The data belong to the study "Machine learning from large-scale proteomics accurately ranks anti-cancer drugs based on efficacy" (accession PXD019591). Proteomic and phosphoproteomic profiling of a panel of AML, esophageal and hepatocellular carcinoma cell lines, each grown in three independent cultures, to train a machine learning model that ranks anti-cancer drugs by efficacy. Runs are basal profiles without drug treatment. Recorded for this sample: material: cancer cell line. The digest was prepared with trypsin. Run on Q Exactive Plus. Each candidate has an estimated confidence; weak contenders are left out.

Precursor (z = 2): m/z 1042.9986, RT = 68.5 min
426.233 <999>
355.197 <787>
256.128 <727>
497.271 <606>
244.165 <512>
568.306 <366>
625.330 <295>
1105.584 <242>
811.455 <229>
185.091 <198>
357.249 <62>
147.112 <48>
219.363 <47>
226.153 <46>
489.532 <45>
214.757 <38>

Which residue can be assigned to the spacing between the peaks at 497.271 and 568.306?
Spacing 71.035 -> alanine (A), residue mass 71.037.

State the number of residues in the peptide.
21 residues long.

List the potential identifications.
- [Acetyl]-AAAVAAAGAGEPQS[Phospho]PDELLPK [0.99]

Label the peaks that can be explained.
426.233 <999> [b5]
355.197 <787> [b4]
256.128 <727> [b3]
497.271 <606> [b6]
244.165 <512> [y2]
568.306 <366> [b7]
625.330 <295> [b8]
1105.584 <242> [y10-H3PO4]
811.455 <229> [y7]
185.091 <198> [b2]
357.249 <62> [y3]
147.112 <48> [y1]
219.363 <47> [n/a]
226.153 <46> [y2-H2O]
489.532 <45> [n/a]
214.757 <38> [n/a]